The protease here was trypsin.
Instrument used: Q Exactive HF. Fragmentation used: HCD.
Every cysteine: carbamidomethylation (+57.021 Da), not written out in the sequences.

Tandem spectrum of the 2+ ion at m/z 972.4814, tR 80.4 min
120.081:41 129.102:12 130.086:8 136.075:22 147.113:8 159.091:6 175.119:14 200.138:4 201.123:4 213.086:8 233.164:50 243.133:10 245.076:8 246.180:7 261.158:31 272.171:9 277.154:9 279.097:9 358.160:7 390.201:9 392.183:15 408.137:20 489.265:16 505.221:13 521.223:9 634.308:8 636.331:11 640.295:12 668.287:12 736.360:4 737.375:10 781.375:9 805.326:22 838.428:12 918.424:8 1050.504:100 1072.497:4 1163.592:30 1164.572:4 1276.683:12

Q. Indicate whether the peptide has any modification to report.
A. Negative.

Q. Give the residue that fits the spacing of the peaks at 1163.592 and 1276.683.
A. The gap amounts to 113.091; the matching residue is leucine or isoleucine (L/I) at residue mass 113.084.

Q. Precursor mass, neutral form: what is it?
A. 1942.948 Da, the result of (m/z minus 1.00728) times 2.

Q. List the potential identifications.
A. FIEDYLLPDTTFGADVK (99%)

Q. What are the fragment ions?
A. 1050.504 -> y10, 233.164 -> a2, 120.081 -> Imm-F, 261.158 -> b2, 1163.592 -> y11, 136.075 -> Imm-Y, 408.137 -> internal EDY, 489.265 -> y5, 392.183 -> internal DYL, 505.221 -> b4, 1276.683 -> y12, 838.428 -> y8, 129.102 -> y1-H2O, 668.287 -> b5, 640.295 -> a5, 636.331 -> y6, 737.375 -> y7, 243.133 -> internal IE, 279.097 -> internal DY, 521.223 -> internal IEDY, 781.375 -> b6, 390.201 -> b3, 277.154 -> internal YL, 147.113 -> y1, 130.086 -> y1-NH3, 245.076 -> internal ED, 213.086 -> internal PD, 358.160 -> internal IED, 246.180 -> y2

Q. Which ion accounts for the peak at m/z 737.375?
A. The ion observed at m/z 737.375 is y7. It represents the last 7 residues (TFGADVK), charge 1+.

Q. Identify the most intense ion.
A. Identity of m/z 1050.504: y10 - the last 10 residues (PDTTFGADVK), charge 1+.

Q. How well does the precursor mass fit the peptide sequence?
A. Taking 972.4855 as the calculated m/z, the error equals -4.2 ppm.

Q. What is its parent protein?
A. 2'-5'-oligoadenylate synthase 1A (Oas1a, P11928), residues 16 to 32; number of other genes with the same peptide: 1.